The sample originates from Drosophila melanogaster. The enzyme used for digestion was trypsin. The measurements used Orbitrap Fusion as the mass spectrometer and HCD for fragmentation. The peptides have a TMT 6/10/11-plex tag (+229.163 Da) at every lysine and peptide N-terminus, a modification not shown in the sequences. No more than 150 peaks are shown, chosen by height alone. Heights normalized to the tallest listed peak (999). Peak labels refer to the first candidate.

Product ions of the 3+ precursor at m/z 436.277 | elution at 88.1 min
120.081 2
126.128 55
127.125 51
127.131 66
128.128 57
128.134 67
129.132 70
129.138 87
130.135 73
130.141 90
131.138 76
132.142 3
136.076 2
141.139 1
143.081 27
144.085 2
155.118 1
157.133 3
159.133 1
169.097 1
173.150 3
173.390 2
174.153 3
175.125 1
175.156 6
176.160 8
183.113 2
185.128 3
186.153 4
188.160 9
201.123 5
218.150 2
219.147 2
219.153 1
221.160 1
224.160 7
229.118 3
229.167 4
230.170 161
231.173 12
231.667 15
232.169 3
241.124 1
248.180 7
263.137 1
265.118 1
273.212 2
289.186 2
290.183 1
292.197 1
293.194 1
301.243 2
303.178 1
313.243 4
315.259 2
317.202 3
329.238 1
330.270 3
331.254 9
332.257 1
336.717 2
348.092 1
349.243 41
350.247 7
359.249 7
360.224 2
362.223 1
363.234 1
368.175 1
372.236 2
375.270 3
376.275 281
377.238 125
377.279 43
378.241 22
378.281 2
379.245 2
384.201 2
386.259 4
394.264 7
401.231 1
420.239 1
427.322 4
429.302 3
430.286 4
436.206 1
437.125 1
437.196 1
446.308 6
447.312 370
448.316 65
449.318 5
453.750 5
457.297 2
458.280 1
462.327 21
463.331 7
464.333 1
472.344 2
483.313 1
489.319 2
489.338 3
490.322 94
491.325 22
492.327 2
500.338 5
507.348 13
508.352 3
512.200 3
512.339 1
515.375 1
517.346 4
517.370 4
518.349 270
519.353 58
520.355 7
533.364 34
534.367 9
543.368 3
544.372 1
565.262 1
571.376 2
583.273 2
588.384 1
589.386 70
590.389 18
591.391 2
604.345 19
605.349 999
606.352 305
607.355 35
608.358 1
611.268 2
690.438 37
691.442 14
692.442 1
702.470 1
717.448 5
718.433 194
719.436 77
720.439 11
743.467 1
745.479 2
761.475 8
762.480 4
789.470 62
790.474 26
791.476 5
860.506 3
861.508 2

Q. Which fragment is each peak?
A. y1 376.275, y2 447.312, y2++ 224.160, y3 518.349, y4 589.386, y5 702.470, b1 377.238, b2 490.322, b3 605.349, b4 718.433, b5 789.470, b6 860.506, y1-NH3 359.249, y2-H2O 429.302, y2-NH3 430.286, y3-H2O 500.338, y4-H2O 571.376, a1 349.243, a2 462.327, a4 690.438, a5 761.475, internal-AA 143.081, internal-IA-CO 157.133, internal-IA 185.128, internal-ID-CO 201.123, internal-ID 229.118, Imm-F 120.081, whole tag 230.170, reporter 126.128, reporter 127.125, reporter 127.131, reporter 128.128, reporter 128.134, reporter 129.132, reporter 129.138, reporter 130.135, reporter 130.141, reporter 131.138, reporter isotope 132.142, internal-AA isotope 144.085, whole tag isotope 231.173, a1 isotope 350.247, y1 isotope 377.279, b1 isotope 378.241, y1 2nd isotope 378.281, b1 2nd isotope 379.245, y2 isotope 448.316, y2 2nd isotope 449.318, a2 isotope 463.331, a2 2nd isotope 464.333, b2 isotope 491.325, b2 2nd isotope 492.327, y3 isotope 519.353, y3 2nd isotope 520.355, y4 isotope 590.389, y4 2nd isotope 591.391, b3 isotope 606.352, b3 2nd isotope 607.355, b3 3rd isotope 608.358, a4 isotope 691.442, a4 2nd isotope 692.442, b4 isotope 719.436, b4 2nd isotope 720.439, a5 isotope 762.480, b5 isotope 790.474, b5 2nd isotope 791.476, b6 isotope 861.508

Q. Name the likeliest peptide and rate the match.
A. FIDIAAAK
Est. probability: 99%

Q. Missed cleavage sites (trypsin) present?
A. Count: 0.

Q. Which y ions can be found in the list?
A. y1, y2, y3, y4 and y5.

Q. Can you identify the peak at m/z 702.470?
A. At m/z 702.470 the ion is y5, which denotes the last 5 residues (IAAAK), charge 1+.